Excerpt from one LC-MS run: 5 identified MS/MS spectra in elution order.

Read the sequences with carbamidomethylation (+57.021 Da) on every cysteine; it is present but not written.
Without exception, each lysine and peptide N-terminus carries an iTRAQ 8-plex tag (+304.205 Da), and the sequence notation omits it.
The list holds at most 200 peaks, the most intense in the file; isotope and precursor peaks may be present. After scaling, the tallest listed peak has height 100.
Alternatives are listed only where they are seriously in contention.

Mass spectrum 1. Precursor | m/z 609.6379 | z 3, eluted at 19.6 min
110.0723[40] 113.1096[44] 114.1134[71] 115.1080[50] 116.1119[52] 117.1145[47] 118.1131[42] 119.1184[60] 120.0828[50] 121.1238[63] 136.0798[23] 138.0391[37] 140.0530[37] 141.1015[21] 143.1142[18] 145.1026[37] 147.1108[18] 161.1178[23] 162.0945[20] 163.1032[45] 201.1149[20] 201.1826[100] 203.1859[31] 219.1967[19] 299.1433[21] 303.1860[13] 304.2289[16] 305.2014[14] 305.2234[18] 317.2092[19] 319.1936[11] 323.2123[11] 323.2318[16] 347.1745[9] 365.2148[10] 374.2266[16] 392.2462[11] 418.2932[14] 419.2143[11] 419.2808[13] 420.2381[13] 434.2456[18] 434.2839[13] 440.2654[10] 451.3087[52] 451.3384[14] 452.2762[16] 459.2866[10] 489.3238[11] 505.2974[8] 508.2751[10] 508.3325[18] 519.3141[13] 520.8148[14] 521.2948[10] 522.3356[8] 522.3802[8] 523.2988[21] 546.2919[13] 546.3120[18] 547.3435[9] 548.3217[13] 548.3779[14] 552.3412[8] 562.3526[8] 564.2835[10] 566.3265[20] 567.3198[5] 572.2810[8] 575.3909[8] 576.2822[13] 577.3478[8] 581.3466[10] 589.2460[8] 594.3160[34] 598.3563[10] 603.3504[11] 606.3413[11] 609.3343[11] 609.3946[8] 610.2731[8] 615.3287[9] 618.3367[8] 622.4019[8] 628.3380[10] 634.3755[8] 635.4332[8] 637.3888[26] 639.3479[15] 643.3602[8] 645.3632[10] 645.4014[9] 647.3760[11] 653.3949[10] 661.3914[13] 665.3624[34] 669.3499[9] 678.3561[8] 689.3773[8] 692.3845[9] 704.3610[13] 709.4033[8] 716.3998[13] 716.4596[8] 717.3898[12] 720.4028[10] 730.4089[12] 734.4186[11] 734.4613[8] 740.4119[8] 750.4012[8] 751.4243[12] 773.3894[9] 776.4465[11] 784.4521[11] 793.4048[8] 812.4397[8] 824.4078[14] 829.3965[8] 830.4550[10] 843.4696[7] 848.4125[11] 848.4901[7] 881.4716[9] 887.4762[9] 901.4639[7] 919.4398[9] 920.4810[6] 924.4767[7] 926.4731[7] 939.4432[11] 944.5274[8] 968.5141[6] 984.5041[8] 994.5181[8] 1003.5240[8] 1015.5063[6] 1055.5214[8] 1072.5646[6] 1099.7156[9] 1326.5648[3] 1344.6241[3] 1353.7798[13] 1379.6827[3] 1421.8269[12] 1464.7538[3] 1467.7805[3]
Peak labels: 546.2919 = y6 | 645.3632 = y7 | 716.3998 = y8 | 830.4550 = y9 | 1015.5063 = y11 | 508.2751 = y11(2+) | 392.2462 = b1 | 594.3160 = b3 | 665.3624 = b4 | 812.4397 = b5 | 926.4731 = b6 | 628.3380 = y7-17 | 566.3265 = a3 | 113.1096 = reporter ion | 114.1134 = reporter ion | 115.1080 = reporter ion | 116.1119 = reporter ion | 117.1145 = reporter ion | 118.1131 = reporter ion | 119.1184 = reporter ion
Peptide: SMAAFNANAVGVGSAR (fairly high, 90%)
Modifications: only the fixed ones; Explained intensity: 23%; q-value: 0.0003; Residues whose order the peaks leave open: M2-A3, G11-R16

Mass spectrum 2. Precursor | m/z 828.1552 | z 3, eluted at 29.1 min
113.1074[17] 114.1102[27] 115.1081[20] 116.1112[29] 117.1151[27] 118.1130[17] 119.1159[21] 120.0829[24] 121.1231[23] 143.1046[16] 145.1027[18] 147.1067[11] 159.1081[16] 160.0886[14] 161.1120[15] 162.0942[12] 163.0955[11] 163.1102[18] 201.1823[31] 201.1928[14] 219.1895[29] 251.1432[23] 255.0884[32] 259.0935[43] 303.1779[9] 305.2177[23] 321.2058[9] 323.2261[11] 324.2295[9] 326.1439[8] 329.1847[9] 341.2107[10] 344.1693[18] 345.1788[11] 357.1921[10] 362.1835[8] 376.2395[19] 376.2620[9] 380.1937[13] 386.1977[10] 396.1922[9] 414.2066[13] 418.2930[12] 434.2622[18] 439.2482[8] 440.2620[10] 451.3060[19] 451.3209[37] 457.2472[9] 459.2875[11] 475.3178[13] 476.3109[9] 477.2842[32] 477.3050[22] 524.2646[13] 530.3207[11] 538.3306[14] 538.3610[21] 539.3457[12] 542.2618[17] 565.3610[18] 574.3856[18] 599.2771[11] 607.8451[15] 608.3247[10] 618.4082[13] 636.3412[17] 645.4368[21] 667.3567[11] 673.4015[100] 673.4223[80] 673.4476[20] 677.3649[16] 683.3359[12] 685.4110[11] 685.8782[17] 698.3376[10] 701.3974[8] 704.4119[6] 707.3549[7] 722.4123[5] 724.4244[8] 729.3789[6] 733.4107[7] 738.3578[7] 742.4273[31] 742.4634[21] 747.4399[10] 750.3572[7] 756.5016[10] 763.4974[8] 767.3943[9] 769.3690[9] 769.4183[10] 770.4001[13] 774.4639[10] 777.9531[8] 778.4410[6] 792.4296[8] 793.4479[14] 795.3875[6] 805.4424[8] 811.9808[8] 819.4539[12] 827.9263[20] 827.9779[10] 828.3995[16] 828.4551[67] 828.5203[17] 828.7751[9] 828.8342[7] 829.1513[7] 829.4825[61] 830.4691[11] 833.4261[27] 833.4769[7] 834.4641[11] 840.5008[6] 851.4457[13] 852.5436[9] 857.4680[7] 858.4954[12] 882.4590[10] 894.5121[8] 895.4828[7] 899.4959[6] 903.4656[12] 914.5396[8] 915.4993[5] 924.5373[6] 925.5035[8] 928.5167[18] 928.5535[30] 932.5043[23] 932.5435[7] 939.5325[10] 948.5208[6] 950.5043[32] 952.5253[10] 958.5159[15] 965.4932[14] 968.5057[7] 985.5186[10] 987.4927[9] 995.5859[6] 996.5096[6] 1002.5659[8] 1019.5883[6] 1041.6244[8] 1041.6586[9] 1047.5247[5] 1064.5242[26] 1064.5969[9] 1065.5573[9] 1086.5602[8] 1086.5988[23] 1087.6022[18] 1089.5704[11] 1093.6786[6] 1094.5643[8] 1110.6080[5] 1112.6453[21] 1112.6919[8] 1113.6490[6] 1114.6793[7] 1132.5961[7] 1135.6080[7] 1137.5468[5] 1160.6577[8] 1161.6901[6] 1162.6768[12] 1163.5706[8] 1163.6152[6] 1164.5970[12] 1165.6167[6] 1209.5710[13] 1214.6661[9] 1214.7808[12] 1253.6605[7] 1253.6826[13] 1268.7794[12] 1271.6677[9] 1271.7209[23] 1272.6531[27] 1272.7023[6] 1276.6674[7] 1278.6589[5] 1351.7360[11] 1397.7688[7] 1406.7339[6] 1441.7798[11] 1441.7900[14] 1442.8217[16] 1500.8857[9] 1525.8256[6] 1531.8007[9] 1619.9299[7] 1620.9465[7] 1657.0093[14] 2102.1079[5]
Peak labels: 451.3209 = y1 | 685.4110 = y3 | 742.4273 = y4 | 928.5535 = y6 | 1041.6244 = y7 | 1112.6453 = y8 | 477.3050 = b2 | 673.4223 = b4 | 1086.5988 = b8 | 1214.6661 = b9 | 1271.6677 = b10 | 1441.7900 = b12 | 724.4244 = y4-18 | 459.2875 = b2-18 | 1253.6826 = b10-18 | 113.1074 = reporter ion | 114.1102 = reporter ion | 115.1081 = reporter ion | 116.1112 = reporter ion | 117.1151 = reporter ion | 118.1130 = reporter ion | 119.1159 = reporter ion | 1087.6022 = b8+i | 1113.6490 = y8+i
Peptide: ATPVPSTQQGVALVSGFSK (high, 99%)
Modifications: only the fixed ones; Explained intensity: 18%; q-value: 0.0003; Residues whose order the peaks leave open: A1-T2, P3-V4, P5-Q8, V14-S15, F17-S18

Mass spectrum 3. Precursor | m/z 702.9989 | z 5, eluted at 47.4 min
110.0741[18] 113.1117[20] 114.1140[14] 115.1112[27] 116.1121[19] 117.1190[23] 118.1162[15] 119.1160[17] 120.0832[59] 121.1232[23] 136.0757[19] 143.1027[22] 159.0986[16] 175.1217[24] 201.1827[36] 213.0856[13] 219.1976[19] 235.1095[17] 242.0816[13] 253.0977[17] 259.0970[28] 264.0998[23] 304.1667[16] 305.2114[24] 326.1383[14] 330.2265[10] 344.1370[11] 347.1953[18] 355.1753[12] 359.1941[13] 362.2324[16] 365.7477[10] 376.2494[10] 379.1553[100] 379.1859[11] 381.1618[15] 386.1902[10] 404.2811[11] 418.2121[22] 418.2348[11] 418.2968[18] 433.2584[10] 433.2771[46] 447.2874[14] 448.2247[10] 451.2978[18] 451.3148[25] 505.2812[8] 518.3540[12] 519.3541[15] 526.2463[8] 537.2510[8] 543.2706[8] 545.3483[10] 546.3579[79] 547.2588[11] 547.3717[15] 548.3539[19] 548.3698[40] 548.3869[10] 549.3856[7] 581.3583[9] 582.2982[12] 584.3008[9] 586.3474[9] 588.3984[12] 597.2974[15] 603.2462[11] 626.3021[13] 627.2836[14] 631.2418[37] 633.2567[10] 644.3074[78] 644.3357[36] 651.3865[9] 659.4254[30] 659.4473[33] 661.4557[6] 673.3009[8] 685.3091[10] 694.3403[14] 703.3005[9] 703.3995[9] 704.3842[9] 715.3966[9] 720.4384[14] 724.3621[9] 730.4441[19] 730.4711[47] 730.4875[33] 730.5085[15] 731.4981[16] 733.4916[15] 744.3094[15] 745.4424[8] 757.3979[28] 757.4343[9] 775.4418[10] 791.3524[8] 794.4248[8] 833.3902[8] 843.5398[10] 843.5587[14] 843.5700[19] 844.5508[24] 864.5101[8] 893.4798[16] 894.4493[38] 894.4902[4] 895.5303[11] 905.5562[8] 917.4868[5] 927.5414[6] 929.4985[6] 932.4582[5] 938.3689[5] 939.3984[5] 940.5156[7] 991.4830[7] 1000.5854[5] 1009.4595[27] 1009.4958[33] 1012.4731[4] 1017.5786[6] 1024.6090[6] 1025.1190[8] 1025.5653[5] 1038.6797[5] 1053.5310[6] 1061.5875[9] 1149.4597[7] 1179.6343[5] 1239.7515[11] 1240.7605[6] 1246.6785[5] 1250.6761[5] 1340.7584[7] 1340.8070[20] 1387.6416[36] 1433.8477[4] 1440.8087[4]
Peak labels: 451.3148 = y1 | 548.3698 = y2 | 519.3541 = y4(2+) | 1239.7515 = y6 | 1340.8070 = y7 | 720.4384 = y8(2+) | 1024.6090 = y15(2+) | 362.2324 = b1 | 433.2771 = b2 | 546.3579 = b3 | 659.4473 = b4 | 730.4711 = b5 | 843.5587 = b6 | 518.3540 = a3 | 305.2114 = cleaved tag | 113.1117 = reporter ion | 114.1140 = reporter ion | 115.1112 = reporter ion | 116.1121 = reporter ion | 117.1190 = reporter ion | 118.1162 = reporter ion | 119.1160 = reporter ion | 1025.1190 = y15(2+)+i | 1240.7605 = y6+i
Peptide: GALIAIFDSGVDPAAAGLQVTSDGKPK (fairly high, 90%)
Modifications: only the fixed ones; Explained intensity: 24%; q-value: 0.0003; Residues whose order the peaks leave open: F7-D12, P13-Q19, S22-D23, G24-K25

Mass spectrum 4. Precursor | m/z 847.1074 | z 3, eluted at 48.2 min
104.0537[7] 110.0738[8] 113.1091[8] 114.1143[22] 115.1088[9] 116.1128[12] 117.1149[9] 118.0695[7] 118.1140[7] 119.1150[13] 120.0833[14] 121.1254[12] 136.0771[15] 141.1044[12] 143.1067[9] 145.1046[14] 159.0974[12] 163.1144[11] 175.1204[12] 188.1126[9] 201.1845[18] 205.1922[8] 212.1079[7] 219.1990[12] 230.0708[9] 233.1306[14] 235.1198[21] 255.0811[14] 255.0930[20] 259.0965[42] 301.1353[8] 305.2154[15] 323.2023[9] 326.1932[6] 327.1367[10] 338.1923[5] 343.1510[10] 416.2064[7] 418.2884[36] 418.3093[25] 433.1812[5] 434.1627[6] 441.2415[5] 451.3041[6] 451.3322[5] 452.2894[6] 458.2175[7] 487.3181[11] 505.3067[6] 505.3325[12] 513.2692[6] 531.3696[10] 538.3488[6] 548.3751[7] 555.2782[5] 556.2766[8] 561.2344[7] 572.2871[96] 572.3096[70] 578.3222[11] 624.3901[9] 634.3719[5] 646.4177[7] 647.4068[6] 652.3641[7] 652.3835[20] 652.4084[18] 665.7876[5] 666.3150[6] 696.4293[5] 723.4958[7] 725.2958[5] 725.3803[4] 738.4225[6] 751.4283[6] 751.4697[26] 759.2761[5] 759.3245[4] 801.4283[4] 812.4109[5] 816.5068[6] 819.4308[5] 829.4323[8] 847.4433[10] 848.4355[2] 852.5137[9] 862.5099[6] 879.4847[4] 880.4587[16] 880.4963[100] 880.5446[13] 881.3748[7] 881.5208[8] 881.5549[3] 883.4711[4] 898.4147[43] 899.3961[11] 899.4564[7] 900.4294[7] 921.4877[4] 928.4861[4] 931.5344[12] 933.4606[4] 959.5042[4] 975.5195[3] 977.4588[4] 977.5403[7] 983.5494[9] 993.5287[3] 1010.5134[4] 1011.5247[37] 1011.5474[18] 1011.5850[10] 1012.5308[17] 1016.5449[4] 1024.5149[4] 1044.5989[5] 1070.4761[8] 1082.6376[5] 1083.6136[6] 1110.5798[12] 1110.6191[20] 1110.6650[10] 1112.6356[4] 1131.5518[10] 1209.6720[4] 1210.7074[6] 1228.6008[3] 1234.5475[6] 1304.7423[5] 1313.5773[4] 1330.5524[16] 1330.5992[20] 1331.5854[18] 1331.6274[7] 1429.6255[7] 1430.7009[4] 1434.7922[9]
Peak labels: 175.1204 = y1 | 572.2871 = y4 | 898.4147 = y7 | 1070.4761 = y9 | 1330.5992 = y11 | 665.7876 = y11(2+) | 1429.6255 = y12 | 418.2884 = b1 | 505.3325 = b2 | 652.4084 = b3 | 751.4697 = b4 | 880.4963 = b5 | 1011.5474 = b6 | 1110.6191 = b7 | 1209.6720 = b8 | 458.2175 = y3-17 | 555.2782 = y4-17 | 881.3748 = y7-17 | 1313.5773 = y11-17 | 487.3181 = b2-18 | 862.5099 = b5-18 | 993.5287 = b6-18 | 624.3901 = a3 | 852.5137 = a5 | 983.5494 = a6 | 104.0537 = M immonium | 110.0738 = H immonium | 136.0771 = Y immonium | 305.2154 = cleaved tag | 113.1091 = reporter ion | 114.1143 = reporter ion | 115.1088 = reporter ion | 116.1128 = reporter ion | 117.1149 = reporter ion | 118.1140 = reporter ion | 119.1150 = reporter ion
Peptide: LSFVEMVVPYGDPNDPHYR (high, 99%)
Modifications: only the fixed ones; Explained intensity: 39%; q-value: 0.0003; Residues whose order the peaks leave open: P9-Y10, G11-D12, P13-D15, P16-Y18

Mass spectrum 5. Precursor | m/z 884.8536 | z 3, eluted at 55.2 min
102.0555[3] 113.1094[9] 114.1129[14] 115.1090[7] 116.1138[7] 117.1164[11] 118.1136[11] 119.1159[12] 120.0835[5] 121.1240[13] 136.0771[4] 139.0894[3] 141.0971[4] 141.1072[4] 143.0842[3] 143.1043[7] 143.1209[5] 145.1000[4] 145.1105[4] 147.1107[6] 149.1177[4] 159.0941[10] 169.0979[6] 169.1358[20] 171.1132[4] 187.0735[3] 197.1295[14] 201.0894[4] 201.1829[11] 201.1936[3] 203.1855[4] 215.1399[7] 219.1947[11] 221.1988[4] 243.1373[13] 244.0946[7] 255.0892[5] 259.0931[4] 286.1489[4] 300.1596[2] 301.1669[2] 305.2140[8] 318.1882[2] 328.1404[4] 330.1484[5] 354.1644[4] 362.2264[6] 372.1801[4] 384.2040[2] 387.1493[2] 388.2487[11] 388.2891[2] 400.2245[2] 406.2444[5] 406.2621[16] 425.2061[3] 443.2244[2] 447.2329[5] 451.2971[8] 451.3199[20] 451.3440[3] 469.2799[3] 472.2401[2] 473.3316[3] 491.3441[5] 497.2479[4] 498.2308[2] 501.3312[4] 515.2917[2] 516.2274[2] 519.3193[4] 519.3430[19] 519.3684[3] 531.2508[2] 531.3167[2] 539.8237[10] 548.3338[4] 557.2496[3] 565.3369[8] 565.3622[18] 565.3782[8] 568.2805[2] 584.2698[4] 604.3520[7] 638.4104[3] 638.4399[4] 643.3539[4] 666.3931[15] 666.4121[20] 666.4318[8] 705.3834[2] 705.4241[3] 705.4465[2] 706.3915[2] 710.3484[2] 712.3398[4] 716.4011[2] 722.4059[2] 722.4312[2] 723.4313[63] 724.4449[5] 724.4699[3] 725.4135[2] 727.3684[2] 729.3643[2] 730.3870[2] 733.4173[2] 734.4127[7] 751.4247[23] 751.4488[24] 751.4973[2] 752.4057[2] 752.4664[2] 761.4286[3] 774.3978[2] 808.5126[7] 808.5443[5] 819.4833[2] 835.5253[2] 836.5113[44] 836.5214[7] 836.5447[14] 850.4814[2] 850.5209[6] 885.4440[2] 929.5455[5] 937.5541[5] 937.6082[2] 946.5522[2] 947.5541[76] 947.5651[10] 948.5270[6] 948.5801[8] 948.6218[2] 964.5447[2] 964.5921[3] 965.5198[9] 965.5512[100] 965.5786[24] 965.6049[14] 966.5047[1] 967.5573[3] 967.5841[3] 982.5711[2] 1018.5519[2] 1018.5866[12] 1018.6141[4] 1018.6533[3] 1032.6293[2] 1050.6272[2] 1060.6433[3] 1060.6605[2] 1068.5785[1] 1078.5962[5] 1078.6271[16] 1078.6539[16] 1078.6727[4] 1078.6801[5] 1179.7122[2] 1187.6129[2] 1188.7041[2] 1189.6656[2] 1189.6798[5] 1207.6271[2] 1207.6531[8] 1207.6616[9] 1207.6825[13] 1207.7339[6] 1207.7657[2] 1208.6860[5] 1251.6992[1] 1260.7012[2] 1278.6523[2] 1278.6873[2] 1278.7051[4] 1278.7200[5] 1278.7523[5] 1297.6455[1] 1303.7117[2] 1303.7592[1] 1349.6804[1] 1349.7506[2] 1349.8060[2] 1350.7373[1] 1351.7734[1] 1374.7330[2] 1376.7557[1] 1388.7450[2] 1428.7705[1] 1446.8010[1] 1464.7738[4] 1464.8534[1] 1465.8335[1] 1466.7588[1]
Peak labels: 451.3199 = y1 | 565.3622 = y2 | 751.4488 = y3 | 850.5209 = y4 | 947.5651 = y5 | 1018.5866 = y6 | 1188.7041 = y8 | 1303.7117 = y9 | 965.5198 = y15(2+) | 406.2621 = b1 | 519.3430 = b2 | 666.4121 = b3 | 723.4313 = b4 | 836.5214 = b5 | 965.5512 = b6 | 1078.6539 = b7 | 1207.6825 = b8 | 1278.7200 = b9 | 1349.7506 = b10 | 1464.7738 = b11 | 548.3338 = y2-17 | 734.4127 = y3-17 | 643.3539 = y9-18(2+) | 1428.7705 = y11-17 | 501.3312 = b2-18 | 705.4241 = b4-18 | 947.5541 = b6-18 | 1060.6433 = b7-18 | 1189.6798 = b8-18 | 1260.7012 = b9-18 | 1446.8010 = b11-18 | 491.3441 = a2 | 638.4104 = a3 | 169.0979 = internal AP | 171.1132 = internal GI | 197.1295 = internal PV | 244.0946 = internal ADG | 387.1493 = internal EAAD | 497.2479 = internal PVWN | 102.0555 = E immonium | 159.0941 = W immonium | 305.2140 = cleaved tag | 113.1094 = reporter ion | 114.1129 = reporter ion | 115.1090 = reporter ion | 116.1138 = reporter ion | 117.1164 = reporter ion | 118.1136 = reporter ion | 119.1159 = reporter ion | 1208.6860 = b8+i
Peptide: TLFGIEIEAADGLAPVWNK (high, 99%)
Modifications: only the fixed ones; Explained intensity: 48%; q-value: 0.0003; Residues whose order the peaks leave open: G12-L13

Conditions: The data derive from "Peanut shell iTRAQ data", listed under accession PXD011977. The sample was obtained from Arachis hypogaea. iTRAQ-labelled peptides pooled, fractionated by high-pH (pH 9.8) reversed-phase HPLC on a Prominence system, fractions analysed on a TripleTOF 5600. Experimental condition: run type: fraction series; material: shell; extract: high-pH reversed-phase peptide fraction; itraq channels: mixed treatment conditions. Digestion of the proteins employed trypsin. The data come from TripleTOF 5600.